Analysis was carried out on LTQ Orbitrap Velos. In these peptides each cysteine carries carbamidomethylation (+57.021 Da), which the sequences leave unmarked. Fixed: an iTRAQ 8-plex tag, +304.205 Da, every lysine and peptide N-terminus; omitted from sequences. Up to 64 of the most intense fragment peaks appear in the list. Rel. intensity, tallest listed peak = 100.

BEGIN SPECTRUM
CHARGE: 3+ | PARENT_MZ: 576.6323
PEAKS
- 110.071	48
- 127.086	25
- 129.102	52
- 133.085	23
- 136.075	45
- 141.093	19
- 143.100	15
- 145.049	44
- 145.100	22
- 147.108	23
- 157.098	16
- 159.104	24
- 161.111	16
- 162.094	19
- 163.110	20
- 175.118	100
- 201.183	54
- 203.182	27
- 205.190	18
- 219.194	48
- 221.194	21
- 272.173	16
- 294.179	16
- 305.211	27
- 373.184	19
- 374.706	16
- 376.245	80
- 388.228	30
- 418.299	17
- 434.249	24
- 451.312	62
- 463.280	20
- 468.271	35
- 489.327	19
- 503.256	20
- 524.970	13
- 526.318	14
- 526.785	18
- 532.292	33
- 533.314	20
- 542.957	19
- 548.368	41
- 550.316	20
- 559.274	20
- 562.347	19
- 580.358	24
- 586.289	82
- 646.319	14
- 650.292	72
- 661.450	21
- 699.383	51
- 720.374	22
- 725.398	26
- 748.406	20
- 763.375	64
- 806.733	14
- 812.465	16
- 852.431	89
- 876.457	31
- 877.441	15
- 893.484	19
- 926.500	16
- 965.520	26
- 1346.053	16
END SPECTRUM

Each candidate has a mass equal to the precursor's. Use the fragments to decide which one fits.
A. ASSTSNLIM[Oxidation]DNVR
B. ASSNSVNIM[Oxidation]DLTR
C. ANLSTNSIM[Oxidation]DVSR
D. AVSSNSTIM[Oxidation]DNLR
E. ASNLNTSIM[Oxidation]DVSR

Result: A, ASSTSNLIM[Oxidation]DNVR. Totals of matched b and y ions: 11 for A, 4 for B, 2 for C, 3 for D and 3 for E.

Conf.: 99%
Identified fragments: [(175.12, "y1+"), (305.21, "tag ion"), (373.18, "y6-H2O++"), (376.25, "b1+"), (388.23, "y3+"), (463.28, "b2+"), (503.26, "y4+"), (532.29, "b3-H2O+"), (550.32, "b3+"), (586.29, "y5-CH4SO+"), (650.29, "y5+"), (699.38, "y6-CH4SO+"), (720.37, "b5-H2O+"), (763.38, "y6+"), (812.47, "y7-CH4SO+"), (852.43, "b6+"), (876.46, "y7+"), (926.50, "y8-CH4SO+"), (965.52, "b7+")]